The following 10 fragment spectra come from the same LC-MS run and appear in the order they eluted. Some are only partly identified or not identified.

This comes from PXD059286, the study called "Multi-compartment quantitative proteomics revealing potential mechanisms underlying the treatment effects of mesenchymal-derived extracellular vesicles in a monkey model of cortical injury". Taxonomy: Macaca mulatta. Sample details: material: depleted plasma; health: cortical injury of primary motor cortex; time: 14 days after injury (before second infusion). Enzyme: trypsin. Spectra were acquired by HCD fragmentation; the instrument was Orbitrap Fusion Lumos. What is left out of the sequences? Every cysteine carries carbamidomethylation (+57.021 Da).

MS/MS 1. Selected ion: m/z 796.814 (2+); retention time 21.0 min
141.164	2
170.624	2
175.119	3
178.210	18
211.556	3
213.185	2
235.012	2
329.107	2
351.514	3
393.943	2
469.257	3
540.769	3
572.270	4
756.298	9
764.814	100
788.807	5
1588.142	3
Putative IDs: no peptide assigned

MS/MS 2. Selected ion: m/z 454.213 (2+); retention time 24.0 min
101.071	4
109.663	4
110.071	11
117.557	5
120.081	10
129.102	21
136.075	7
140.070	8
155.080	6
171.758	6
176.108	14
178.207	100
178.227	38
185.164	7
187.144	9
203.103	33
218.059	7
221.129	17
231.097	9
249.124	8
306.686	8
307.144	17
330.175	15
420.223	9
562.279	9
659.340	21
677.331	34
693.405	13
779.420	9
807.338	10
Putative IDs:
* TEAADLCK [toss-up]
Identified fragments:
677.331: y6
203.103: a2
129.102: y1-H2O
307.144: y2
420.223: y3
231.097: b2

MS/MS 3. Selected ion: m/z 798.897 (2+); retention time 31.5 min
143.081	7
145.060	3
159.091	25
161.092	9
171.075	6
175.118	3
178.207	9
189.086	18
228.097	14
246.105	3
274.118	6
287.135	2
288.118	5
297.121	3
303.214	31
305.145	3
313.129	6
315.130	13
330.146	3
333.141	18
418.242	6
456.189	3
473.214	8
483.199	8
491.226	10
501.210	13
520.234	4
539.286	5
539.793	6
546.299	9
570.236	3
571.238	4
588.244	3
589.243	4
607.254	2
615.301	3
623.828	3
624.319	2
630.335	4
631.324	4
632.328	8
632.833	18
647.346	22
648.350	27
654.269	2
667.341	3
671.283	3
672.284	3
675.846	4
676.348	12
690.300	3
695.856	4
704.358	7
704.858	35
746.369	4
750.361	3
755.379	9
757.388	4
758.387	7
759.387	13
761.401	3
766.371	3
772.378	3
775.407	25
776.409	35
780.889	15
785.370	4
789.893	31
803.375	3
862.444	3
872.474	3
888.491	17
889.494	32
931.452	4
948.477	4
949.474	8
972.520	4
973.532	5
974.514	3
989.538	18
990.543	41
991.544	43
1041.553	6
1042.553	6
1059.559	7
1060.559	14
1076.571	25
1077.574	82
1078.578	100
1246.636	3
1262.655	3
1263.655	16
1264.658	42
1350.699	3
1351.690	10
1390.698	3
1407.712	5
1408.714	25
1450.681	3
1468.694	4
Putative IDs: no reliable match
Several fragments fit a peptide of similar m/z: STGSWSTLQTQDRK (2+), giving b2 189.086, y2 303.214, b4 333.141, y3 418.242, y4 546.299, y5 647.346, y6 775.407, y7 888.491, y8 989.538, y9 1076.571, y10 1262.655

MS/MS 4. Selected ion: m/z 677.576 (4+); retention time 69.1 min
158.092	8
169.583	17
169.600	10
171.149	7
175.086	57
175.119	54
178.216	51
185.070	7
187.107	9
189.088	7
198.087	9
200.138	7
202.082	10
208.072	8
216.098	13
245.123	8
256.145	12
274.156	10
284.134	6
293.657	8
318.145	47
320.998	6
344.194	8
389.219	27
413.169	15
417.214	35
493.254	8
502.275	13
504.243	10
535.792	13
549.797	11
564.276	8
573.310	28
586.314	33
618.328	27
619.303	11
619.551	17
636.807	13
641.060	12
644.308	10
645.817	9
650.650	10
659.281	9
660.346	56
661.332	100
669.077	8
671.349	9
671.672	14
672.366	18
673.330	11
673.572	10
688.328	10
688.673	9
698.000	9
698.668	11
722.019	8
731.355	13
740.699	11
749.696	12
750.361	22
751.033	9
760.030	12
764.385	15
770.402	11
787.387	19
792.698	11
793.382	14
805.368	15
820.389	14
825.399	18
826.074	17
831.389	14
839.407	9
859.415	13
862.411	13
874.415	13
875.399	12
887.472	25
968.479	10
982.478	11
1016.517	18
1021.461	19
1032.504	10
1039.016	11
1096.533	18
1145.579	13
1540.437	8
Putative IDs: not identified

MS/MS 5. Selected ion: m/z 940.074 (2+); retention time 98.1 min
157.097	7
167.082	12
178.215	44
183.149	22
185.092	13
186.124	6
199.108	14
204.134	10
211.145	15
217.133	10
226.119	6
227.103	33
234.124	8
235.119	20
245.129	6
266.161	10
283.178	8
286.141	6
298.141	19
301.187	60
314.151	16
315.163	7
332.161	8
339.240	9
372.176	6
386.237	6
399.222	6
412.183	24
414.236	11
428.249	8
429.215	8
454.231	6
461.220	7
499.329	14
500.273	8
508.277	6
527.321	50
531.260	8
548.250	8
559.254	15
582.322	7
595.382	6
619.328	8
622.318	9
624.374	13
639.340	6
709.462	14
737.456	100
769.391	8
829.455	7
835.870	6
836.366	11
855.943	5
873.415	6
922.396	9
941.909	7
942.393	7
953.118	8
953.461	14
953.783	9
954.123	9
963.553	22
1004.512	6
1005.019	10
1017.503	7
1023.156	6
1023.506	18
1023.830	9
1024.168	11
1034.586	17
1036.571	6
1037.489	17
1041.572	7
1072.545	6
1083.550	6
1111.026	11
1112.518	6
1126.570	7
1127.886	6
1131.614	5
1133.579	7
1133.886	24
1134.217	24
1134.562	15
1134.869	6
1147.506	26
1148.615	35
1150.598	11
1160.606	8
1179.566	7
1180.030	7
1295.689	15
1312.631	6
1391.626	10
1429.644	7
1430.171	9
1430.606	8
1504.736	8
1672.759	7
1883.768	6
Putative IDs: no confident match

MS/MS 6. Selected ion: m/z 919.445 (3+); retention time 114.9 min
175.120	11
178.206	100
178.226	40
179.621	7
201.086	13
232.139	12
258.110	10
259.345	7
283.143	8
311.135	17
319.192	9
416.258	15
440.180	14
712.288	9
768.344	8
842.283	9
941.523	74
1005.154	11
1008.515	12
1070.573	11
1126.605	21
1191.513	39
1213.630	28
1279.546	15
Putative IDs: unidentified

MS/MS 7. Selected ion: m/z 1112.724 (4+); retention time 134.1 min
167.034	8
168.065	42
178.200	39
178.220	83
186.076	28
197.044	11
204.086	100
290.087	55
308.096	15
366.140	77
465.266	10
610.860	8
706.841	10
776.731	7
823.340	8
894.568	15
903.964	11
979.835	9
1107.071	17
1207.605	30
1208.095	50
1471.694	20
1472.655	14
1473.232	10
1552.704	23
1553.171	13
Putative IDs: no confident match

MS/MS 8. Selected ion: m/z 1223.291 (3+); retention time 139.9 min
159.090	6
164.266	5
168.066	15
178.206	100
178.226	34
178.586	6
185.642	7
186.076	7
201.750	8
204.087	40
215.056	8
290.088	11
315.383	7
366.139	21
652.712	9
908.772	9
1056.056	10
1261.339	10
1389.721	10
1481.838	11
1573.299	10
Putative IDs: unknown

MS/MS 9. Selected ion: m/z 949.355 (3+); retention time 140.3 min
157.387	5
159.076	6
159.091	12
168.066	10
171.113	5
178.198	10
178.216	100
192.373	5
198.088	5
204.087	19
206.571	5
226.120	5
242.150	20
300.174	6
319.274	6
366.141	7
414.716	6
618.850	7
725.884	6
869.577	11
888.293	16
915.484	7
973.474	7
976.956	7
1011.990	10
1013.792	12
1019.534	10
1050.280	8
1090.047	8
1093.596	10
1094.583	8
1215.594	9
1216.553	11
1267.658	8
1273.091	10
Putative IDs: not identified

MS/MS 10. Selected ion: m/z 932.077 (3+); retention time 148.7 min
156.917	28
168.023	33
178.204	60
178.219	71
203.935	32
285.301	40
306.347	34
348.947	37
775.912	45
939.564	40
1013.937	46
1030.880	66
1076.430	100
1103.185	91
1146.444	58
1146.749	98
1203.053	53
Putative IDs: no reliable match